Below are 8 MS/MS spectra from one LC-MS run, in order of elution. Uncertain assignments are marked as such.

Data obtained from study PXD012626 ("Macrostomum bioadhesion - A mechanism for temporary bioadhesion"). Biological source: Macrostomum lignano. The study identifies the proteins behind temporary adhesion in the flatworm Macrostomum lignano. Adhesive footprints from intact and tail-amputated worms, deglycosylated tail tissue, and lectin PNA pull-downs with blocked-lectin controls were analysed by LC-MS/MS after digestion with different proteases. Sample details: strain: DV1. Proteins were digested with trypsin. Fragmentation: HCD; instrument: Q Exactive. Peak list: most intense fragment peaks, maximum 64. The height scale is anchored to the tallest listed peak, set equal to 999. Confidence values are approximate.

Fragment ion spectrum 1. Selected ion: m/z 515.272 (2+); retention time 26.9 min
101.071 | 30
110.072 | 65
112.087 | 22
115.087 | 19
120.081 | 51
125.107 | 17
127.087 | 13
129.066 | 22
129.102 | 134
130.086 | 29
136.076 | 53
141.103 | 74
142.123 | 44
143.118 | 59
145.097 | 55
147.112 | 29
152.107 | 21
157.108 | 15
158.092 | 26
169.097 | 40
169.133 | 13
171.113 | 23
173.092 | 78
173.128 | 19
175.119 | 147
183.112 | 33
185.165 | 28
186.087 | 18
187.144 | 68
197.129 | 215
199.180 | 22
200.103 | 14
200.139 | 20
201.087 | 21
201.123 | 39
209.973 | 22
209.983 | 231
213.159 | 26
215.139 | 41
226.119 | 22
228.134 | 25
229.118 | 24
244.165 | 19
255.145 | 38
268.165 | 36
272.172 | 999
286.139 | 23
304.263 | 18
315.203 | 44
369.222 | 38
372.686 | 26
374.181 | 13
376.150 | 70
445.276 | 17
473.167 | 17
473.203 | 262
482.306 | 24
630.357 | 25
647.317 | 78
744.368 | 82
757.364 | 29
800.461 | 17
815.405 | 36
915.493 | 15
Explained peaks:
- 175.119: y1
- 272.172: y2
- 647.317: y5
- 744.368: y6
- 372.686: y6++
- 815.405: y7
- 215.139: b2
- 157.108: y1-H2O
- 158.092: y1-NH3
- 255.145: y2-NH3
- 197.129: b2-H2O
- 268.165: b3-H2O
- 187.144: a2
- 141.103: int(AP-CO)
- 145.097: int(TA-CO)
- 169.097: int(AP)
- 173.092: int(TA)
- 376.150: int(PYD)
- 473.203: int(PPYD)
- 112.087: immonium R-NH3
- 136.076: immonium Y
Suggested sequence: LTAPPYDPR, moderate, 80%
Likely interfering peptide: LDGLNAAQVK [z=2] - y1 147.112, b2 229.118, b3 286.139, y4 445.276, y6 630.357, y8 800.461, y9 915.493

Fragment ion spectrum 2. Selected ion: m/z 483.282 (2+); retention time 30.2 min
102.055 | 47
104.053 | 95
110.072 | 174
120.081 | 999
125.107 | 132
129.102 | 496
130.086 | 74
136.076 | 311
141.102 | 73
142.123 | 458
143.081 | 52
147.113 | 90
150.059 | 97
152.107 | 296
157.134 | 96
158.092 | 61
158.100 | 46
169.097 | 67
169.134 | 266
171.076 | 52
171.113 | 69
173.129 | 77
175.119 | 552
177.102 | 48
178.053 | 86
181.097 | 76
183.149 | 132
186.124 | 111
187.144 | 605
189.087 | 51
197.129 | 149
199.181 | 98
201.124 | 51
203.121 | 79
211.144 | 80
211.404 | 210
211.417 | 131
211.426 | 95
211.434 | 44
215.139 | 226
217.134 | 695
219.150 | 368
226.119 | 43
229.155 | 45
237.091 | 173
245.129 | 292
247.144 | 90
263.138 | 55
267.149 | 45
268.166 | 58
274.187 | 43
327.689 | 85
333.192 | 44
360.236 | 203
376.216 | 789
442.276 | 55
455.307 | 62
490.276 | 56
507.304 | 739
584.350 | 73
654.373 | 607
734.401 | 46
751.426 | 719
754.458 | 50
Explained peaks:
- 175.119: y1
- 360.236: y3
- 507.304: y4
- 654.373: y5
- 327.689: y5++
- 751.426: y6
- 376.216: y6++
- 215.139: b2
- 158.092: y1-NH3
- 490.276: y4-NH3
- 734.401: y6-NH3
- 197.129: b2-H2O
- 187.144: a2
- 186.124: int(GK)
- 217.134: int(PF-CO)
- 245.129: int(PF)
- 333.192: int(FGK)
- 120.081: immonium F
Suggested sequence: LTPFFGKR, high, 90%
Intensity explained: 56% | Order not shown by the fragments: L1-T2, G6-K7

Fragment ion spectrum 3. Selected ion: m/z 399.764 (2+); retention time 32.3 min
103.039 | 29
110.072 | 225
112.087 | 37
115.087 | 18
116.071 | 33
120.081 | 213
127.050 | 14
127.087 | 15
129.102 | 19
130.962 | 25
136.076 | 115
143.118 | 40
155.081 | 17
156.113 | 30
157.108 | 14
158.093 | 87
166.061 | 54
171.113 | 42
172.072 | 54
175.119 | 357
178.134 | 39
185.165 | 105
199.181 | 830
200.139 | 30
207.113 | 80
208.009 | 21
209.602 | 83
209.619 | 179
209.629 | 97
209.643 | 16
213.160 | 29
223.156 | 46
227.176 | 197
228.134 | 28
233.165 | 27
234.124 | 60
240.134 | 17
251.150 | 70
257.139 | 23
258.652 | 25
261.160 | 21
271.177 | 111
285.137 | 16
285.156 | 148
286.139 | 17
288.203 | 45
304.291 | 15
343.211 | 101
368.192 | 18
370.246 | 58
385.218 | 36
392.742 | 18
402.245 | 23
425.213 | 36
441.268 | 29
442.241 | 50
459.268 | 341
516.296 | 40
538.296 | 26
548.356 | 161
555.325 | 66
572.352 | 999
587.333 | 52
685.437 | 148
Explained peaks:
- 175.119: y1
- 288.203: y2
- 402.245: y3
- 459.268: y4
- 572.352: y5
- 685.437: y6
- 227.176: b2
- 157.108: y1-H2O
- 158.093: y1-NH3
- 271.177: y2-NH3
- 385.218: y3-NH3
- 442.241: y4-NH3
- 555.325: y5-NH3
- 199.181: a2
- 143.118: int(IG-CO)
- 171.113: int(IG)
- 172.072: int(GN)
- 200.139: int(NL-CO)
- 228.134: int(NL)
- 285.156: int(IGN)
- 112.087: immonium R-NH3
Suggested sequence: IIIGNLR, high, 95%
Intensity explained: 61% | Order not shown by the fragments: none

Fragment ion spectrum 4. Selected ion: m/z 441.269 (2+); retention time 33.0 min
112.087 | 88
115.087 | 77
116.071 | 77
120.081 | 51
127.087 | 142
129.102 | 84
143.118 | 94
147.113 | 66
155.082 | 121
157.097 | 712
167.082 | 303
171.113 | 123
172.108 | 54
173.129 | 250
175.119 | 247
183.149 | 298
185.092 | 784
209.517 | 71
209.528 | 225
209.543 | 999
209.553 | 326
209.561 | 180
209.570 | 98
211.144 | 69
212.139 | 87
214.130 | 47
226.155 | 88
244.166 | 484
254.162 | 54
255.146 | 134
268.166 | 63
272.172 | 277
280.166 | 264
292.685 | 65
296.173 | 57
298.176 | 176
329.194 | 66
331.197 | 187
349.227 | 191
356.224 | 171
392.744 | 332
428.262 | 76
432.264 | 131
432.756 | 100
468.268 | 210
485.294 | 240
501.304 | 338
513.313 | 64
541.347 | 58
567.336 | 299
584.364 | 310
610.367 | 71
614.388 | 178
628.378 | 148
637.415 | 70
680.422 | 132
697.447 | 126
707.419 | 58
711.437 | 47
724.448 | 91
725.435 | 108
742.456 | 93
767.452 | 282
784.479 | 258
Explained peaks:
- 175.119: y1
- 272.172: y2
- 784.479: y6
- 392.744: y6++
- 226.155: b2
- 610.367: b5
- 707.419: b6
- 254.162: y2-H2O
- 255.146: y2-NH3
- 767.452: y6-NH3
- 432.264: prec-H2O++
- 432.756: prec-NH3++
- 112.087: immonium R-NH3
Suggested sequence: PKDLRPR, very low, 15% or AAPTLRPR, very low, 10%

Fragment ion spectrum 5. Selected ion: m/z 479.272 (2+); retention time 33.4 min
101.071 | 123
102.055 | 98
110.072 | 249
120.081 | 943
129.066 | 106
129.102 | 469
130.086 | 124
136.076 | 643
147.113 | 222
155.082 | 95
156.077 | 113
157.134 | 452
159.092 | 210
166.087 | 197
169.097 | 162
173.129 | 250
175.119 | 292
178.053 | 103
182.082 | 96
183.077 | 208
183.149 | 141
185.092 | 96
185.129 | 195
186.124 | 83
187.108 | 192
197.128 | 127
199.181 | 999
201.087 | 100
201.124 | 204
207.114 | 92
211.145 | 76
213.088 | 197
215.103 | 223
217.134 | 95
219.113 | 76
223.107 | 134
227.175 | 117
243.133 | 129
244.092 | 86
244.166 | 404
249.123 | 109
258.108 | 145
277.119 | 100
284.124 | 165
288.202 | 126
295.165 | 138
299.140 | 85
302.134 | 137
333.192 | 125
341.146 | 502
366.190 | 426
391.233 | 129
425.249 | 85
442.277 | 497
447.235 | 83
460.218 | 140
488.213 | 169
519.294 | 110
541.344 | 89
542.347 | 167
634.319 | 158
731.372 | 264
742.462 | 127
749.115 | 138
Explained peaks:
- 147.113: y1
- 244.166: y2
- 391.233: y3
- 519.294: y4
- 634.319: y5
- 731.372: y6
- 366.190: y6++
- 227.175: b2
- 129.102: y1-H2O
- 130.086: y1-NH3
- 199.181: a2
- 341.146: int(PDQ)
- 488.213: int(PDQF)
- 101.071: immonium Q
- 120.081: immonium F
Suggested sequence: LLPDQFPK, high, 95%
Intensity explained: 39% | Order not shown by the fragments: none

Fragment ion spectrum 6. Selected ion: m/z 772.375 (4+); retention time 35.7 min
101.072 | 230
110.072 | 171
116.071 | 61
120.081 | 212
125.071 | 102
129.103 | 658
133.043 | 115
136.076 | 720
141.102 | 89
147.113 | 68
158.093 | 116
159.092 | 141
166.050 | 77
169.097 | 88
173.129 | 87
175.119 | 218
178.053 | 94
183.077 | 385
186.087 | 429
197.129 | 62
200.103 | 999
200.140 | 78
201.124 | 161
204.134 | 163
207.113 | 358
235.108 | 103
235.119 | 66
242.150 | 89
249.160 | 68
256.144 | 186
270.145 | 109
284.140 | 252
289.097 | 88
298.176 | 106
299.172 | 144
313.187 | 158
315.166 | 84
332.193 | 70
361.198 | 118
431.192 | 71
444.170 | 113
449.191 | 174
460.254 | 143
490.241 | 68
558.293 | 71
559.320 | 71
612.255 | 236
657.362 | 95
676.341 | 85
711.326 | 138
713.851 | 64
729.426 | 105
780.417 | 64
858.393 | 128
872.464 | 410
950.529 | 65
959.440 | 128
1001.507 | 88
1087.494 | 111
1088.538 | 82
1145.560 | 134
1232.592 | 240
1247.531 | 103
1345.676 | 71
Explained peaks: -
Suggested sequence: no confident match

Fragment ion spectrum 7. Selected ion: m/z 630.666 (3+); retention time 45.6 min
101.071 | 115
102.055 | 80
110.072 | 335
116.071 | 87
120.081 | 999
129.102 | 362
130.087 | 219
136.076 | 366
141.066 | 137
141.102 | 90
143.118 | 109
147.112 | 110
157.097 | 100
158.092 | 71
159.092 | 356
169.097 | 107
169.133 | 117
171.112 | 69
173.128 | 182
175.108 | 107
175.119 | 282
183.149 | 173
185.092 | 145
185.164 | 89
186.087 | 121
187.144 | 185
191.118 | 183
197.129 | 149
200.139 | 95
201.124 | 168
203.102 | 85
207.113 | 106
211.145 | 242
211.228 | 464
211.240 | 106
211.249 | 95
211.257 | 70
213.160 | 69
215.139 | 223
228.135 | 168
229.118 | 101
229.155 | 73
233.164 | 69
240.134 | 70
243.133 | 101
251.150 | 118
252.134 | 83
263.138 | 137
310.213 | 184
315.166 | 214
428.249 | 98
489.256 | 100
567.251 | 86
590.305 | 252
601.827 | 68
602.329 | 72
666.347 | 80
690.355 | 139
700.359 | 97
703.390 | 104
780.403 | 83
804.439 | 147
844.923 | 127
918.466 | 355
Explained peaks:
- 175.119: y1
- 489.256: y3
- 590.305: y4
- 703.390: y5
- 804.439: y6
- 690.355: b6
- 918.466: b8
- 158.092: y1-NH3
- 191.118: a2
- 101.071: immonium Q
- 120.081: immonium F
- 159.092: immonium W
Suggested sequence: AFSRLDIDPATITWQR, high, 90%
Intensity explained: 30% | Order not shown by the fragments: A1-D6, I7-D8, P9-A10, W14-Q15

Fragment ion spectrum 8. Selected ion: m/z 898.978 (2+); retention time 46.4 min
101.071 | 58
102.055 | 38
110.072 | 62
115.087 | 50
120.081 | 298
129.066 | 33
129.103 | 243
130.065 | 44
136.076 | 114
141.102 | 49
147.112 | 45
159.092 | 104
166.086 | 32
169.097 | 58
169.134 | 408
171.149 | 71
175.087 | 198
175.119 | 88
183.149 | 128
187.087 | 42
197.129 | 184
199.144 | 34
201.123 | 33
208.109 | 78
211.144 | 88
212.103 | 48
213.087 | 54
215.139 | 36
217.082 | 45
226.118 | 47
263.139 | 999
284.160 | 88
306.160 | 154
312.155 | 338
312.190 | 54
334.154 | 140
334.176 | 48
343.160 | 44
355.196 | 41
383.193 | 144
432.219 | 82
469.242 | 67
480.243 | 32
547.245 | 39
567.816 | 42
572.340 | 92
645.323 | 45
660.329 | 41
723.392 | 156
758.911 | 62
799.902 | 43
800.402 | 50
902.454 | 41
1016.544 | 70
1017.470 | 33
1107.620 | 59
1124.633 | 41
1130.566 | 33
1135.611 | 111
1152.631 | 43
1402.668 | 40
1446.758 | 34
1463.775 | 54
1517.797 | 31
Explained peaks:
- 175.119: y1
- 432.219: y3
- 547.245: y4
- 660.329: y5
- 902.454: y7
- 1130.566: y9
- 1402.668: y12
- 799.902: y14++
- 199.144: b2
- 171.149: a2
- 101.071: immonium Q
- 102.055: immonium E
- 800.402: y14++ 13C
Suggested sequence: VVPVSGQIDEIIDQER, high, 90%
Intensity explained: 11% | Order not shown by the fragments: P3-V4, S5-Q7, I8-D9, E10-I11, Q14-E15